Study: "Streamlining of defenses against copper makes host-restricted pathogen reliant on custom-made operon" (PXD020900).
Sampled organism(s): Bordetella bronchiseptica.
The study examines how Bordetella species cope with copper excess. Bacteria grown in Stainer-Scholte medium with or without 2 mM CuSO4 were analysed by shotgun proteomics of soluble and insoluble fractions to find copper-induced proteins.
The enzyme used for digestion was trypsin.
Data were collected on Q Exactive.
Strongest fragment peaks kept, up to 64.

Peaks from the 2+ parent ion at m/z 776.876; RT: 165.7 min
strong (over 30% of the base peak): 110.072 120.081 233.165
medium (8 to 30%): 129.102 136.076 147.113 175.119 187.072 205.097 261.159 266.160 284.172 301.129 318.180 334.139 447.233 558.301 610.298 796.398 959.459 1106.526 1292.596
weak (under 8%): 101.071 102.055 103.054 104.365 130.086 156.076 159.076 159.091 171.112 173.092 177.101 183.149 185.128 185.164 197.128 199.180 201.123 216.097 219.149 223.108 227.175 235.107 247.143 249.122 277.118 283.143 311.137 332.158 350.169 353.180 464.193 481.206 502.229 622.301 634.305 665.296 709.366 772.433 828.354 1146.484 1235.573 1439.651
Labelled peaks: E immonium 102.055 | H immonium 110.072 | F immonium 120.081 | y1-H2O 129.102 | y1-NH3 130.086 | Y immonium 136.076 | y1 147.113 | int GE-CO 159.076 | int FG-CO 177.101 | int GE 187.072 | int FG 205.097 | a2 233.165 | int EF-CO 249.122 | b2 261.159 | y2-H2O 266.160 | int EF 277.118 | int FY-CO 283.143 | y2 284.172 | int YH 301.129 | int FY 311.137 | b3 318.180 | int YSV-H2O 332.158 | int FGE 334.139 | int YSV 350.169 | y3 447.233 | int YYH 464.193 | int FGEF 481.206 | y4 610.298 | y5 709.366 | y6 796.398 | y7 959.459 | b9 1106.526 | y9 1235.573 | y10 1292.596 | y11 1439.651
Top candidate: IFGEFYSVYYHK - almost certain, 99%
Modifications: none
Elemental formula: C78H101N15O19
Intensity explained: 81%
Backbone bonds with an ion: 10 of 11
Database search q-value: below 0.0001
Protein match: 3-beta hydroxysteroid dehydrogenase/isomerase family protein (L490_4997, A0ABR4RFC8)
Order not shown by the fragments: E4-F5